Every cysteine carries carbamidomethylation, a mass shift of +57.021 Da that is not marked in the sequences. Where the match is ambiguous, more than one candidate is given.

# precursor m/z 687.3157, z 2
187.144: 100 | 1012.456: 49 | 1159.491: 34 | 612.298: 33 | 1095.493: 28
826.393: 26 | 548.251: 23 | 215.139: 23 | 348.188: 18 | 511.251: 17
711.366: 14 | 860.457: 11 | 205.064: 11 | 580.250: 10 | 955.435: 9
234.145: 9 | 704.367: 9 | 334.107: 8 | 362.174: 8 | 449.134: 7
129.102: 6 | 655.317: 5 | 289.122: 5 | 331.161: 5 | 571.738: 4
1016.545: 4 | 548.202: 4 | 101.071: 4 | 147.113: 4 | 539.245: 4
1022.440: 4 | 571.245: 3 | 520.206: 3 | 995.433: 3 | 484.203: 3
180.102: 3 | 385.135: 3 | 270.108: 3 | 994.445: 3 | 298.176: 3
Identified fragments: 147.113 [y1 +K], 234.145 [y2 +S], 348.188 [y3 +N], 511.251 [y4 +Y], 612.298 [y5 +T], 711.366 [y6 +V], 826.393 [y7 +D], 955.435 [y8 +E], 1012.456 [y9 +G], 1159.491 [y10 +M[+15.9949]], 580.250 [y10 2+], 215.139 [b2 +TI], 362.174 [b3 +M[+15.9949]], 129.102 [y1-H2O], 331.161 [y3-NH3], 994.445 [y9-H2O], 995.433 [y9-NH3], 1095.493 [y10-CH4SO], 548.251 [y10-CH4SO 2+], 571.245 [y10-H2O 2+], 571.738 [y10-NH3 2+], 298.176 [b3-CH4SO], 187.144 [a2], 655.317 [precursor-CH4SO 2+], 205.064 [int. M[+15.9949]G], 334.107 [int. M[+15.9949]GE], 449.134 [int. M[+15.9949]GED]
Top candidate: TIM[+15.9949]GEDVTYNSK
Probability correct: 75%

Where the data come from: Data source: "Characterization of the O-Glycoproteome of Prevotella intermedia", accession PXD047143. This one is from Prevotella intermedia ATCC 25611 = DSM 20706. Experimental condition: strain: ATCC 25611. Protease for the digest: trypsin. Data were collected on Orbitrap Fusion Lumos.